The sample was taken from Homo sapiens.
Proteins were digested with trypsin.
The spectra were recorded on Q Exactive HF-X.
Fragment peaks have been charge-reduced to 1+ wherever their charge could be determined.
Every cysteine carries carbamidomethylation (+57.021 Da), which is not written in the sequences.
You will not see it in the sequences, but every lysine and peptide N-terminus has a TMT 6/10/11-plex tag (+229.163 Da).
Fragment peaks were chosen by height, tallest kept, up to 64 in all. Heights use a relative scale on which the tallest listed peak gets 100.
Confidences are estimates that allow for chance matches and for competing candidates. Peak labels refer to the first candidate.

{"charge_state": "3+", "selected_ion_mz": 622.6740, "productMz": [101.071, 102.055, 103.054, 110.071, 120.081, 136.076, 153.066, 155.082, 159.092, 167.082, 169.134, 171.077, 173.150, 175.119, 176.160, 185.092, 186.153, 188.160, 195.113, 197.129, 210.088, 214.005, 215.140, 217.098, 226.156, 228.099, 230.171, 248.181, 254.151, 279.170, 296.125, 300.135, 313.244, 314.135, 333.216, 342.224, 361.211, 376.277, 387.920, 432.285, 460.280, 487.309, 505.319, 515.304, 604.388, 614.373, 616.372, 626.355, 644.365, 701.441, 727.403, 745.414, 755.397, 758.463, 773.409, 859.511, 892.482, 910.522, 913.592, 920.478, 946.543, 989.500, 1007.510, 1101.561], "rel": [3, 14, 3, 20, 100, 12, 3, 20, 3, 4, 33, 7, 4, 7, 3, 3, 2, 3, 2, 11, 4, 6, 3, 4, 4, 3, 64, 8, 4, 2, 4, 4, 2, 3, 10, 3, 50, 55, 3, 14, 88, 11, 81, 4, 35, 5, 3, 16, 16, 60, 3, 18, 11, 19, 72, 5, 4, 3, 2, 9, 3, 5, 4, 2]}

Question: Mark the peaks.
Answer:
| m/z | ion |
|---|---|
| 102.055 | imm E |
| 120.081 | imm F |
| 155.082 | int(GP) |
| 167.082 | int(PS-H2O) |
| 169.134 | int(VP-CO) |
| 185.092 | int(PS) |
| 197.129 | int(VP) |
| 230.171 | intact tag |
| 254.151 | int(GPV) |
| 296.125 | int(PSE-H2O) |
| 314.135 | int(PSE) |
| 333.216 | a1 |
| 361.211 | b1 |
| 376.277 | y1 |
| 432.285 | a2 |
| 460.280 | b2 |
| 487.309 | y2-H2O |
| 505.319 | y2 |
| 604.388 | y3 |
| 616.372 | a4 |
| 626.355 | b4-H2O |
| 644.365 | b4 |
| 701.441 | y4 |
| 745.414 | a5 |
| 755.397 | b5-H2O |
| 758.463 | y5 |
| 773.409 | b5 |
| 859.511 | y6 |
| 892.482 | a6 |
| 920.478 | b6 |
| 946.543 | y7 |
| 989.500 | b7-H2O |
| 1007.510 | b7 |

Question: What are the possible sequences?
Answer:
1. MVPSEFSTGPVEK (confidence 0.99)

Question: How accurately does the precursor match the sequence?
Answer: Expected m/z 622.6743; deviation -0.5 ppm.

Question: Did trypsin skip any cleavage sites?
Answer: Count: 0.

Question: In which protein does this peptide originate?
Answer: INO80 complex subunit C (INO80C, Q6PI98), residues 64 to 76.